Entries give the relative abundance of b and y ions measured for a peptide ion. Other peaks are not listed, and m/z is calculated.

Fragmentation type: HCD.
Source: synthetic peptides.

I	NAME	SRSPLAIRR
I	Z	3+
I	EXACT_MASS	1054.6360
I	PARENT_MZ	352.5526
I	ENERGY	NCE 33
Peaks
(166.090, 0.02) "b3++"
(175.119, 1.00) "y1"
(214.616, 0.03) "b4++"
(222.656, 0.04) "y3++"
(244.140, 0.20) "b2"
(258.174, 0.07) "y4++"
(314.716, 0.05) "y5++"
(331.172, 0.92) "b3"
(331.220, 0.06) "y2"
(363.243, 0.32) "y6++"
(406.759, 0.68) "y7++"
(428.225, 0.02) "b4"
(441.269, 0.05) "b8++"
(444.304, 0.08) "y3"
(515.341, 0.15) "y4"
(541.309, 0.22) "b5"
(612.346, 0.18) "b6"
(628.425, 0.05) "y5"
END

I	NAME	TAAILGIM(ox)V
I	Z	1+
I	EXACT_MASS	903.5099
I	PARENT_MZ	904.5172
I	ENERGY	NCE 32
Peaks
(173.092, 0.16) "b2"
(244.129, 0.87) "b3"
(265.122, 1.00) "y2"
(357.213, 0.79) "b4"
(378.206, 0.23) "y3"
(435.227, 0.16) "y4"
(470.297, 0.16) "b5"
(527.319, 0.74) "b6"
(548.311, 0.41) "y5"
(640.403, 0.17) "b7"
(661.395, 0.05) "y6"
(732.432, 0.01) "y7"
(787.438, 0.04) "b8"
END

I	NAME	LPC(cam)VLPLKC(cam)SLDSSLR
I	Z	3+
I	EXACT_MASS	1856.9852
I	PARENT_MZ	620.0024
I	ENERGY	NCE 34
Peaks
(175.119, 0.17) "y1"
(211.144, 0.31) "b2"
(288.203, 0.03) "y2"
(371.175, 0.22) "b3"
(375.235, 0.06) "y3"
(462.267, 0.61) "y4"
(469.224, 0.08) "y8++"
(470.243, 0.63) "b4"
(533.271, 0.36) "y9++"
(577.294, 0.47) "y5"
(583.327, 0.22) "b5"
(584.815, 0.01) "b10++"
(589.814, 0.08) "y10++"
(638.340, 1.00) "y11++"
(680.380, 0.17) "b6"
(690.378, 0.27) "y6"
(694.882, 0.41) "y12++"
(744.416, 0.15) "y13++"
(777.410, 0.58) "y7"
(793.464, 0.04) "b7"
(824.431, 0.33) "y14++"
(872.958, 0.13) "y15++"
(937.441, 0.74) "y8"
(1065.536, 0.19) "y9"
(1178.620, 0.07) "y10"
(1275.673, 0.31) "y11"
(1388.757, 0.03) "y12"
END

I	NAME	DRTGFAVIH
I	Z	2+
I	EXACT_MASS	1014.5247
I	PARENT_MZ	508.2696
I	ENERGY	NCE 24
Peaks
(156.077, 0.99) "y1"
(269.161, 0.28) "y2"
(368.229, 0.02) "y3"
(374.193, 0.05) "b7++"
(430.735, 0.01) "b8++"
(450.756, 0.36) "y8++"
(577.273, 0.02) "b5"
(648.310, 0.09) "b6"
(744.404, 0.03) "y7"
(747.378, 0.42) "b7"
(860.462, 1.00) "b8"
END

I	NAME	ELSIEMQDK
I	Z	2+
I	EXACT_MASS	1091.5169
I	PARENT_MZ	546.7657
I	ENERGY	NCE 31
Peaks
(147.113, 0.19) "y1"
(243.134, 0.19) "b2"
(262.140, 0.15) "y2"
(330.166, 0.14) "b3"
(382.186, 0.03) "y6++"
(390.198, 0.11) "y3"
(521.239, 0.46) "y4"
(650.281, 1.00) "y5"
(763.365, 0.24) "y6"
(850.398, 0.84) "y7"
END

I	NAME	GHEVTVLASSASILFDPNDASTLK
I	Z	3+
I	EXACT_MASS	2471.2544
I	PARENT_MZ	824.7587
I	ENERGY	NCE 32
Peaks
(147.113, 0.11) "y1"
(195.088, 0.08) "b2"
(260.197, 0.05) "y2"
(324.130, 0.11) "b3"
(361.245, 0.04) "y3"
(368.703, 0.06) "b7++"
(404.222, 0.20) "b8++"
(448.277, 0.10) "y4"
(519.314, 0.16) "y5"
(524.246, 0.08) "b5"
(570.288, 0.04) "b12++"
(623.315, 0.21) "b6"
(634.341, 0.06) "y6"
(736.399, 0.27) "b7"
(748.384, 0.04) "y7"
(807.436, 0.27) "b8"
(845.436, 1.00) "y8"
(894.468, 0.15) "b9"
(960.463, 0.35) "y9"
(1052.537, 0.04) "b11"
(1107.532, 0.54) "y10"
(1139.569, 0.12) "b12"
(1220.616, 0.28) "y11"
(1333.700, 0.04) "y12"
(1420.732, 0.08) "y13"
END

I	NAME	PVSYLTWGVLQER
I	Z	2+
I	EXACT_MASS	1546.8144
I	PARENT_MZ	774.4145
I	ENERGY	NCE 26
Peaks
(175.119, 0.06) "y1"
(197.128, 0.39) "b2"
(284.160, 0.27) "b3"
(304.162, 0.09) "y2"
(432.220, 0.15) "y3"
(447.224, 0.30) "b4"
(545.304, 0.27) "y4"
(560.308, 0.33) "b5"
(644.373, 0.12) "y5"
(661.356, 0.21) "b6"
(701.394, 0.73) "y6"
(847.435, 0.09) "b7"
(887.473, 0.67) "y7"
(904.456, 0.03) "b8"
(988.521, 1.00) "y8"
(1003.525, 0.09) "b9"
(1101.605, 0.36) "y9"
(1116.609, 0.06) "b10"
(1264.668, 0.18) "y10"
(1351.700, 0.67) "y11"
(1450.769, 0.03) "y12"
END

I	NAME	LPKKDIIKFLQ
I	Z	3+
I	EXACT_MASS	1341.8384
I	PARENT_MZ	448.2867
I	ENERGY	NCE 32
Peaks
(147.076, 0.76) "y1"
(211.144, 0.27) "b2"
(260.160, 0.21) "y2"
(291.684, 0.18) "b5++"
(348.226, 0.09) "b6++"
(407.229, 0.06) "y3"
(468.816, 0.09) "b8++"
(502.811, 0.07) "y8++"
(535.324, 0.36) "y4"
(542.350, 0.49) "b9++"
(566.858, 0.31) "y9++"
(582.361, 0.26) "b5"
(598.892, 0.09) "b10++"
(615.384, 1.00) "y10++"
(648.408, 0.16) "y5"
(695.445, 0.30) "b6"
(761.492, 0.09) "y6"
(808.529, 0.09) "b7"
(876.519, 0.13) "y7"
(1004.614, 0.20) "y8"
(1083.693, 0.13) "b9"
END

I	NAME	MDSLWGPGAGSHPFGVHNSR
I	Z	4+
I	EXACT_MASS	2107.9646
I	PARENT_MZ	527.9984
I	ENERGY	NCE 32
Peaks
(175.119, 0.04) "y1"
(247.075, 0.49) "b2"
(257.130, 0.08) "y4++"
(262.151, 0.04) "y2"
(334.107, 0.47) "b3"
(335.175, 0.01) "y6++"
(376.194, 0.11) "y3"
(408.709, 0.05) "y7++"
(422.543, 0.02) "y12+++"
(441.550, 0.03) "y13+++"
(447.191, 0.05) "b4"
(457.236, 0.51) "y8++"
(473.901, 0.87) "y14+++"
(492.908, 0.20) "y15+++"
(513.253, 0.24) "y4"
(525.765, 0.10) "y9++"
(554.934, 0.03) "y16+++"
(569.281, 0.04) "y10++"
(597.792, 0.27) "y11++"
(612.321, 0.04) "y5"
(633.310, 0.25) "y12++"
(661.821, 0.96) "y13++"
(669.343, 0.27) "y6"
(690.292, 0.07) "b6"
(710.347, 0.70) "y14++"
(738.858, 1.00) "y15++"
(816.411, 0.12) "y7"
(831.898, 0.22) "y16++"
(913.464, 0.77) "y8"
(1050.523, 0.05) "y9"
(1137.555, 0.02) "y10"
(1194.576, 0.03) "y11"
END

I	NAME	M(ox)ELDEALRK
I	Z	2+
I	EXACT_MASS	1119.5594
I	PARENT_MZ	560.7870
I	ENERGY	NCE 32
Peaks
(147.113, 0.05) "y1"
(277.085, 0.49) "b2"
(303.214, 0.10) "y2"
(308.692, 0.02) "y5++"
(366.206, 0.03) "y6++"
(390.169, 0.30) "b3"
(416.298, 0.10) "y3"
(422.748, 0.14) "y7++"
(487.269, 0.03) "y8++"
(487.335, 0.24) "y4"
(487.734, 0.04) "b8++"
(505.196, 0.11) "b4"
(616.378, 0.46) "y5"
(634.239, 0.02) "b5"
(705.276, 0.01) "b6"
(731.405, 1.00) "y6"
(844.489, 0.91) "y7"
(973.531, 0.18) "y8"
END

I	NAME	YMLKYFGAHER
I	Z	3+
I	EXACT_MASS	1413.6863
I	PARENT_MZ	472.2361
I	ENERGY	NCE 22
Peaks
(175.119, 0.02) "y1"
(221.114, 0.06) "y3++"
(256.632, 0.02) "y4++"
(285.143, 0.03) "y5++"
(295.111, 0.17) "b2"
(304.162, 0.04) "y2"
(358.677, 0.02) "y6++"
(408.195, 0.02) "b3"
(440.209, 0.08) "y7++"
(441.220, 0.07) "y3"
(504.257, 0.21) "y8++"
(512.258, 0.03) "y4"
(556.273, 0.02) "b9++"
(560.799, 1.00) "y9++"
(569.279, 0.10) "y5"
(626.319, 0.35) "y10++"
(699.353, 0.02) "b5"
(716.347, 0.05) "y6"
(879.411, 0.11) "y7"
(903.443, 0.02) "b7"
(974.480, 0.02) "b8"
END

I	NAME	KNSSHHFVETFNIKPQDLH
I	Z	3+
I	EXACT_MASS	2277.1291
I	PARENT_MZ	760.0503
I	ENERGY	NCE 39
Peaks
(156.077, 1.00) "y1"
(243.145, 0.04) "b2"
(269.161, 0.27) "y2"
(305.153, 0.01) "y5++"
(330.177, 0.03) "b3"
(346.167, 0.10) "b6++"
(369.201, 0.01) "y6++"
(384.188, 0.15) "y3"
(419.701, 0.11) "b7++"
(469.236, 0.11) "b8++"
(512.246, 0.05) "y4"
(533.757, 0.06) "b9++"
(554.268, 0.17) "b5"
(584.281, 0.03) "b10++"
(609.299, 0.46) "y5"
(657.815, 0.02) "b11++"
(691.327, 0.14) "b6"
(714.836, 0.04) "b12++"
(737.394, 0.10) "y6"
(838.395, 0.08) "b7"
(850.478, 0.01) "y7"
(937.464, 0.05) "b8"
(964.521, 0.02) "y8"
(1066.506, 0.03) "b9"
(1314.623, 0.01) "b11"
(1428.666, 0.01) "b12"
END